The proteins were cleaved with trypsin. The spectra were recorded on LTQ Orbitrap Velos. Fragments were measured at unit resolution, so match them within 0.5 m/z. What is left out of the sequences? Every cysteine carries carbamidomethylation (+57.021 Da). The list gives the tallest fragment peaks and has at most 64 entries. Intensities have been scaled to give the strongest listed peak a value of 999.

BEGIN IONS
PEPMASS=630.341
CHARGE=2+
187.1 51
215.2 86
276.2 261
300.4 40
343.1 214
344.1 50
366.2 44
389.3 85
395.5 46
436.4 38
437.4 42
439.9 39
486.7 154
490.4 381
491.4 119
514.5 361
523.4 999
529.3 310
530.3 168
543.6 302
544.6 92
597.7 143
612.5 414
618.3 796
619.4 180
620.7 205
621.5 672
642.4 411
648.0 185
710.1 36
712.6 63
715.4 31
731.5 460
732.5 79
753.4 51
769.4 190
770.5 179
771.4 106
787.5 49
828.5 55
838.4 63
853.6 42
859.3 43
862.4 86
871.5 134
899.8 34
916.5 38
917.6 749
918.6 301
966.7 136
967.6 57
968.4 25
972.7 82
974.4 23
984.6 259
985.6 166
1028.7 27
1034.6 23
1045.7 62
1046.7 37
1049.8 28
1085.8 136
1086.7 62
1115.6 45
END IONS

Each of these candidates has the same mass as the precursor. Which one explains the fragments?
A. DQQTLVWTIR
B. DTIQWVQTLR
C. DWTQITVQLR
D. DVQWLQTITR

Answer: D (DVQWLQTITR). Matched b and y ions by option: 5 for A, 4 for B, 2 for C and 17 for D.

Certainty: firm
Ions assigned: 187.1 is a2; 215.2 is b2; 276.2 is y2; 343.1 is b3; 366.2 is y6 2+; 389.3 is y3; 490.4 is y4; 491.4 is y4 isotope; 523.4 is y8 2+; 529.3 is b4; 618.3 is y5; 619.4 is y5 isotope; 621.5 is p-H2O 2+; 642.4 is b5; 731.5 is y6; 732.5 is y6 isotope; 753.4 is b6-NH3; 770.5 is b6; 771.4 is b6 isotope; 853.6 is b7-H2O; 871.5 is b7; 917.6 is y7; 918.6 is y7 isotope; 966.7 is b8-H2O; 984.6 is b8; 985.6 is b8 isotope; 1028.7 is y8-NH3; 1045.7 is y8; 1046.7 is y8 isotope; 1085.8 is b9; 1086.7 is b9 isotope